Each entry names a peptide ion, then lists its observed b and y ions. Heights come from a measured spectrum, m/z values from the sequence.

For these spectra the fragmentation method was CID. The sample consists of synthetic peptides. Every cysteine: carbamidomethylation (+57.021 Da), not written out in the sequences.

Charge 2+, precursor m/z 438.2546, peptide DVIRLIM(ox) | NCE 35
* m=166.053 i=32 y1
* m=215.103 i=37 b2
* m=279.137 i=20 y2
* m=328.187 i=9 b3
* m=331.207 i=5 y5 2+
* m=380.741 i=1 y6 2+
* m=392.221 i=6 y3
* m=484.288 i=6 b4
* m=548.323 i=27 y4
* m=597.372 i=20 b5
* m=661.407 i=100 y5
* m=710.456 i=70 b6

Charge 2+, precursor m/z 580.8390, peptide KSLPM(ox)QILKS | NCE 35
* m=216.134 i=5 b2
* m=234.145 i=16 y2
* m=294.689 i=3 y5 2+
* m=329.218 i=16 b3
* m=347.229 i=8 y3
* m=351.186 i=3 b6 2+
* m=407.728 i=6 b7 2+
* m=416.733 i=4 y7 2+
* m=460.313 i=3 y4
* m=464.270 i=6 b8 2+
* m=473.276 i=3 y8 2+
* m=516.792 i=2 y9 2+
* m=528.318 i=15 b9 2+
* m=588.372 i=1 y5
* m=701.365 i=9 b6
* m=735.407 i=2 y6
* m=814.449 i=30 b7
* m=832.460 i=50 y7
* m=927.533 i=100 b8
* m=945.544 i=12 y8
* m=1032.576 i=37 y9

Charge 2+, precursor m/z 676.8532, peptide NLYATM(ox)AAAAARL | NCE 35
* m=228.134 i=7 b2
* m=288.203 i=24 y2
* m=359.240 i=20 y3
* m=391.198 i=17 b3
* m=430.277 i=35 y4
* m=446.239 i=2 y9 2+
* m=462.235 i=7 b4
* m=501.314 i=33 y5
* m=563.282 i=35 b5
* m=572.352 i=15 y6
* m=611.306 i=100 b12 2+
* m=619.832 i=20 y12 2+
* m=643.389 i=20 y7
* m=710.318 i=4 b6
* m=781.355 i=7 b7
* m=790.424 i=13 y8
* m=852.392 i=15 b8
* m=891.472 i=30 y9
* m=923.429 i=20 b9
* m=962.509 i=30 y10
* m=994.466 i=20 b10
* m=1065.503 i=35 b11
* m=1125.572 i=35 y11

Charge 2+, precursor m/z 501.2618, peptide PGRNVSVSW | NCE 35
* m=205.097 i=41 y1
* m=292.129 i=78 y2
* m=306.167 i=4 b6 2+
* m=355.701 i=9 b7 2+
* m=391.198 i=13 y3
* m=399.217 i=33 b8 2+
* m=424.225 i=4 y7 2+
* m=425.226 i=4 b4
* m=452.735 i=4 y8 2+
* m=478.230 i=26 y4
* m=524.294 i=15 b5
* m=611.326 i=11 b6
* m=710.394 i=100 b7
* m=797.426 i=41 b8
* m=904.464 i=2 y8

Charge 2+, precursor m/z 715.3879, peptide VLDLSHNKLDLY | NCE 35
* m=213.160 i=4 b2
* m=295.165 i=10 y2
* m=328.187 i=23 b3
* m=410.192 i=1 y3
* m=441.271 i=4 b4
* m=451.740 i=5 y7 2+
* m=454.253 i=2 b8 2+
* m=495.256 i=3 y8 2+
* m=510.795 i=7 b9 2+
* m=523.276 i=2 y4
* m=528.303 i=6 b5
* m=551.798 i=8 y9 2+
* m=568.309 i=45 b10 2+
* m=609.312 i=26 y10 2+
* m=624.851 i=100 b11 2+
* m=651.371 i=6 y5
* m=665.362 i=15 b6
* m=765.414 i=14 y6
* m=779.405 i=7 b7
* m=902.473 i=17 y7
* m=907.500 i=12 b8
* m=989.505 i=21 y8
* m=1020.584 i=13 b9
* m=1102.589 i=7 y9
* m=1135.611 i=24 b10
* m=1217.616 i=7 y10
* m=1248.695 i=6 b11

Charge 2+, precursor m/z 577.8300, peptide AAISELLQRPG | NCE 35
* m=173.092 i=14 y2
* m=256.166 i=1 b3
* m=329.193 i=19 y3
* m=457.252 i=15 y4
* m=472.240 i=3 b5
* m=491.788 i=100 b9 2+
* m=506.793 i=5 y9 2+
* m=540.314 i=29 b10 2+
* m=542.311 i=7 y10 2+
* m=570.336 i=7 y5
* m=585.324 i=3 b6
* m=683.420 i=5 y6
* m=698.408 i=12 b7
* m=812.462 i=2 y7
* m=826.467 i=19 b8
* m=899.495 i=4 y8
* m=982.568 i=86 b9

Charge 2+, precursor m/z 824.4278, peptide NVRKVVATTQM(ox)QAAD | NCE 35
* m=370.220 i=8 b3
* m=404.178 i=8 y4
* m=498.315 i=8 b4
* m=551.213 i=5 y5
* m=597.383 i=36 b5
* m=622.843 i=3 b11 2+
* m=679.272 i=18 y6
* m=686.872 i=13 b12 2+
* m=696.452 i=74 b6
* m=717.872 i=10 y13 2+
* m=722.390 i=62 b13 2+
* m=757.909 i=77 b14 2+
* m=767.489 i=100 b7
* m=780.319 i=26 y7
* m=868.536 i=31 b8
* m=881.367 i=15 y8
* m=952.404 i=26 y9
* m=969.584 i=5 b9
* m=1051.472 i=13 y10
* m=1097.643 i=18 b10
* m=1150.541 i=3 y11
* m=1244.678 i=13 b11
* m=1278.636 i=5 y12

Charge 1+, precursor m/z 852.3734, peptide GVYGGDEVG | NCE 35
* m=476.199 i=2 y5
* m=533.220 i=5 y6
* m=549.230 i=6 b6
* m=678.273 i=24 b7
* m=696.284 i=24 y7
* m=777.341 i=100 b8

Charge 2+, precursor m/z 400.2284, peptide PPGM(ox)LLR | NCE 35
* m=175.119 i=7 y1
* m=195.113 i=3 b2
* m=288.203 i=2 y2
* m=351.702 i=100 y6 2+
* m=512.254 i=2 b5
* m=548.323 i=1 y4
* m=605.344 i=13 y5
* m=625.338 i=7 b6
* m=702.397 i=42 y6

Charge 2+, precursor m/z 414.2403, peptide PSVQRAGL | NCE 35
* m=132.102 i=5 y1
* m=185.092 i=36 b2
* m=189.123 i=4 y2
* m=260.160 i=3 y3
* m=284.160 i=15 b3
* m=320.182 i=10 b6 2+
* m=322.198 i=4 y6 2+
* m=348.693 i=17 b7 2+
* m=365.714 i=2 y7 2+
* m=544.320 i=72 y5
* m=568.320 i=9 b5
* m=639.357 i=5 b6
* m=643.389 i=100 y6
* m=696.379 i=6 b7
* m=730.421 i=82 y7

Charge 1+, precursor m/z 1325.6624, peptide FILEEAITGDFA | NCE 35
* m=503.286 i=2 b4
* m=510.219 i=2 y5
* m=623.304 i=3 y6
* m=632.329 i=2 b5
* m=694.341 i=1 y7
* m=703.366 i=18 b6
* m=816.450 i=32 b7
* m=823.383 i=3 y8
* m=917.498 i=17 b8
* m=974.519 i=5 b9
* m=1065.510 i=2 y10
* m=1089.546 i=51 b10
* m=1236.615 i=100 b11